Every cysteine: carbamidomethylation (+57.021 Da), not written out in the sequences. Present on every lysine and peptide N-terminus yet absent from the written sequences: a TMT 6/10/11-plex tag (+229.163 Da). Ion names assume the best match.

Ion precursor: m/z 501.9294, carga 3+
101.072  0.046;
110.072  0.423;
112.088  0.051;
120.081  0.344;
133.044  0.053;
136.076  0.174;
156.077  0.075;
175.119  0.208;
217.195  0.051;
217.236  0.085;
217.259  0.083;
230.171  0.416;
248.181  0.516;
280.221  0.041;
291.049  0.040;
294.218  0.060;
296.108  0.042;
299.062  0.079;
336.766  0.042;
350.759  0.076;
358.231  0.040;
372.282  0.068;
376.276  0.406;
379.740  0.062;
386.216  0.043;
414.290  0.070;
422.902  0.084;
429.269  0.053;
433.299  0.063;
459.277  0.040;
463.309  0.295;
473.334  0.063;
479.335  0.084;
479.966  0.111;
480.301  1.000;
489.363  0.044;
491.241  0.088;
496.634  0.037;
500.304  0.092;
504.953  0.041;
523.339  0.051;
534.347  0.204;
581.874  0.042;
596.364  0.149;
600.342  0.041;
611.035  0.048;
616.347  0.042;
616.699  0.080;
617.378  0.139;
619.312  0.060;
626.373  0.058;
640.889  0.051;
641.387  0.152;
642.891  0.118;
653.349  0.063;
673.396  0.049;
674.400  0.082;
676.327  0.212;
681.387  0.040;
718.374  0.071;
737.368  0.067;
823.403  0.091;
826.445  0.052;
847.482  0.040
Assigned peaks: 376.276 -> y1+ | 463.309 -> y2+ | 534.347 -> y3+ | 681.387 -> y4+ | 491.241 -> b2+ | 619.312 -> b3+ | 676.327 -> b4+ | 823.403 -> b5+ | 101.072 -> immonium Q | 120.081 -> immonium F | 133.044 -> immonium C(cam) | 230.171 -> tag ion
Suggested sequence: CTQGFM(+15.99)ASK
Posterior probability: 99%
Close rivals: nothing close
Modifications: oxidation on M6
Formula: C58[13C]8H108N14[15N]2O19S2
Calculated monoisotopic mass: 1502.7627 Da
Error: +2.4 ppm
Matched intensity: 29%
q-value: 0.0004
Source protein: Aa1018 (Vtn, Q7TQ11)
Residues the ladder does not order: C1-T2

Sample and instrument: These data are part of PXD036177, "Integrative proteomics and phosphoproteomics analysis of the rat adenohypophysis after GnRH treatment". Material from Rattus norvegicus was analysed. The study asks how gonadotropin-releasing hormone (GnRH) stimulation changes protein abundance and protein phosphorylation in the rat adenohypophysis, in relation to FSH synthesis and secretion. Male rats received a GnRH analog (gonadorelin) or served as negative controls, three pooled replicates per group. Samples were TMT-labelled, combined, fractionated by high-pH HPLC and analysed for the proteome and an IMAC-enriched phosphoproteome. Experimental condition: material: adenohypophysis; multiplexed conditions: negative control and GnRH (gonadorelin) treated. The digesting enzyme was trypsin. Instrument: Q Exactive HF; fragmentation: HCD.